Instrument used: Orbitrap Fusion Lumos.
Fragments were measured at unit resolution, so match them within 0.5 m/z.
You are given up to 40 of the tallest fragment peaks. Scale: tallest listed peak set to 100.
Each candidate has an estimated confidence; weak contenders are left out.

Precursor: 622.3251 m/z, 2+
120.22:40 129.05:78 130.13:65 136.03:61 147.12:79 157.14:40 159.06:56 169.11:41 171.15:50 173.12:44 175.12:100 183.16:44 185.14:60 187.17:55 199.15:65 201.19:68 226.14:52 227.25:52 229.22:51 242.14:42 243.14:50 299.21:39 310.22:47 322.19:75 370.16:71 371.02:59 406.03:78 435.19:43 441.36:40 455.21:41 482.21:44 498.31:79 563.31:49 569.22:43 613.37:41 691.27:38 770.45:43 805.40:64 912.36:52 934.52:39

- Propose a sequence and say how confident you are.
  [-17.0265]-QVVENQQLFR, near certain

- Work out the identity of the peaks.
  175.12 y1; 322.19 y2; 805.40 y6; 563.31 y4; 310.22 b3; 183.16 a2; 435.19 y3; 613.37 p-H2O++; 120.22 immonium F; 157.14 y1-H2O; 934.52 y7; 691.27 y5

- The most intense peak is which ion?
  The peak at m/z 175.12 is y1: the last residue (R), charge 1+.

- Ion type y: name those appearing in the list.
  y1, y2, y3, y4, y5, y6 and y7.